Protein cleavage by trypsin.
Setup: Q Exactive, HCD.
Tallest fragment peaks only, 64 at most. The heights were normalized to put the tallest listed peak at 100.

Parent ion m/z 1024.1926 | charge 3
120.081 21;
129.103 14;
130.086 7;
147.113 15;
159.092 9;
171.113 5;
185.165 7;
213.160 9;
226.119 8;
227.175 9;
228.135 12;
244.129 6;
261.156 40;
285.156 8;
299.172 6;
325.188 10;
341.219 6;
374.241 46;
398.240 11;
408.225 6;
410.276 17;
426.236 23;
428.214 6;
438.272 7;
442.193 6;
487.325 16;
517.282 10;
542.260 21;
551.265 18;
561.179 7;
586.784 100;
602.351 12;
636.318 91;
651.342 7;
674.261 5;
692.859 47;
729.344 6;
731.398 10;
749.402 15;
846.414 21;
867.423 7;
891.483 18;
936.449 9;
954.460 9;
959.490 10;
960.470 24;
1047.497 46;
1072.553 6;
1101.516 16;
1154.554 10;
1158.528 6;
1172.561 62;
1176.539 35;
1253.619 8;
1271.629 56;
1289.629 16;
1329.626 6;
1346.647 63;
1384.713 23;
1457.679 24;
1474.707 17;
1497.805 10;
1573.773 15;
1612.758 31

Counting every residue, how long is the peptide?
The peptide is 29 residues long.

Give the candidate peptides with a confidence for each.
TPGGLPQTDSFAVLLVQGLESNDEDILNK (almost certain, 98%)

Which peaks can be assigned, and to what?
imm. F (120.081) | y1-H2O (129.103) | y1-NH3 (130.086) | y1 (147.113) | a2 (171.113) | VL-CO internal (185.165) | VL internal (213.160) | PQ internal (226.119) | LL internal (227.175) | a3 (228.135) | y2-NH3 (244.129) | y2 (261.156) | VQG internal (285.156) | QGL internal (299.172) | PGGL internal (325.188) | LVQ internal (341.219) | y3 (374.241) | a5 (398.240) | b5-H2O (408.225) | b5 (426.236) | QGLE internal (428.214) | PQTD internal (442.193) | y4 (487.325) | y5 (602.351) | b7 (651.342) | y13-NH3(2+) (729.344) | y6 (731.398) | y7 (846.414) | b9 (867.423) | b10-H2O (936.449) | b10 (954.460) | y8 (960.470) | y9 (1047.497) | b11 (1101.516) | b12-H2O (1154.554) | y10-H2O (1158.528) | b12 (1172.561) | y10 (1176.539) | b13-H2O (1253.619) | b13 (1271.629) | y11 (1289.629) | y12-NH3 (1329.626) | y12 (1346.647) | b14 (1384.713) | y13-NH3 (1457.679) | y13 (1474.707) | b15 (1497.805) | y14 (1573.773)